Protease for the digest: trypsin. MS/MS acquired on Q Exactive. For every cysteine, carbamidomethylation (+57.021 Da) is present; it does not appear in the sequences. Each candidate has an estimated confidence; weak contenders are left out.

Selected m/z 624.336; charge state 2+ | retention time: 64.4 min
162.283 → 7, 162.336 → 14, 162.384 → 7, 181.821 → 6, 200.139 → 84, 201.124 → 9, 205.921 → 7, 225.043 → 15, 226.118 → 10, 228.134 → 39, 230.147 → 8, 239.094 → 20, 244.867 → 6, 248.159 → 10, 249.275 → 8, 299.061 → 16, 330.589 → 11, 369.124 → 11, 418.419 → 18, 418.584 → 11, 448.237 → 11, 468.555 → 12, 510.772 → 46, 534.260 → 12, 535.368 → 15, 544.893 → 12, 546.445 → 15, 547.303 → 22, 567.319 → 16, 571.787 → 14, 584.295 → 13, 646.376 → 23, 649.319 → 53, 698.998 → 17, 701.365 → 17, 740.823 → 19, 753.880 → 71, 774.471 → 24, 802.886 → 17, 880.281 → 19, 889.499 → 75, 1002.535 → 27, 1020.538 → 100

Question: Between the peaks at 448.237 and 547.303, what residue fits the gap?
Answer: Delta = 99.066; match: valine (V) (residue mass 99.068).

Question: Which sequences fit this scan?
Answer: NLMDKVVEATK, 0.99

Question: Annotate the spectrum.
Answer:
248.159 y(2)+
448.237 y(4)+
547.303 y(5)+
646.376 y(6)+
774.471 y(7)+
889.499 y(8)+
1020.538 y(9)+
510.772 y(9)++
567.319 y(10)++
228.134 b(2)+
701.365 b(6)+
230.147 y(2)-H2O+
1002.535 y(9)-H2O+
200.139 a(2)+

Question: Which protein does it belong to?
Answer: Phosphoglycerate kinase (LOC113038138, A0A6P6ITN0, Carassius auratus), residues 353 to 363.